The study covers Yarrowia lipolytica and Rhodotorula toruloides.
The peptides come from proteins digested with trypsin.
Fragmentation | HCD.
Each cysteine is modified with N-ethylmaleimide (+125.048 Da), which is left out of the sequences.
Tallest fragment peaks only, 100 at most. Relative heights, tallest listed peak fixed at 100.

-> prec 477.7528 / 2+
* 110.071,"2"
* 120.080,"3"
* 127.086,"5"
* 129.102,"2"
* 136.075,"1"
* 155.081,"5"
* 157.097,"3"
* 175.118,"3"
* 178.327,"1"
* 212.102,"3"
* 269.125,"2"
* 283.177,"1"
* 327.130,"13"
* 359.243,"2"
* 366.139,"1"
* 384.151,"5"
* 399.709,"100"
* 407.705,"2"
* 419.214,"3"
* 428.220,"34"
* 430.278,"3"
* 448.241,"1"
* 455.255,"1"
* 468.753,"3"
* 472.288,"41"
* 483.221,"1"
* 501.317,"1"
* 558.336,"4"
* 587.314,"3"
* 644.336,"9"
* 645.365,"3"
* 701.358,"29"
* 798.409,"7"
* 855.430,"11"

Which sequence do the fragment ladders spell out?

Taking the precursor at m/z 477.7528 with its charge of 2+, we get a neutral mass of 953.491 Da.

y ladder (C-terminus first), start = water + proton (19.018):
y1 175.118: +156.100 = R
y ion 472.288: +297.170 = a gap (residues unknown)
y ion 587.314: +115.026 = D
y ion 644.336: +57.022 = G
y ion 701.358: +57.022 = G
y ion 798.409: +97.051 = P
y ion 855.430: +57.021 = G
From the final y ion to the full peptide (MH+): 99.07 = V

b series read N-terminus first; origin at a proton (1.007):
b ion 157.097: +156.090 = a gap, perhaps R, or G + V
b ion 483.221: +326.124 = maybe Y + Y

Partial sequence: VGPGGD[297.170]R.

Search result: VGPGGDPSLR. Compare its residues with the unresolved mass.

The gap of 297.170 is PSL, calculated 297.169.
Calculated mass 953.493 Da; observed 953.491 Da.

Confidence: 0.99
Assigned peaks: 127.086 -> int(GP-CO), 129.102 -> a2, 155.081 -> int(GP), 157.097 -> b2, 175.118 -> y1, 212.102 -> int(GPG), 269.125 -> int(GPGG), 327.130 -> int(PGGD), 399.709 -> y8++, 419.214 -> y9-H2O++, 428.220 -> y9++, 468.753 -> p-H2O++, 472.288 -> y4, 483.221 -> b6, 587.314 -> y5, 644.336 -> y6, 701.358 -> y7, 798.409 -> y8, 855.430 -> y9
Another precursor seems to contribute: FGSHQASASGAALRA (3+), giving 359.243 -> y3, 430.278 -> y4, 501.317 -> y5, 558.336 -> y6, 645.365 -> y7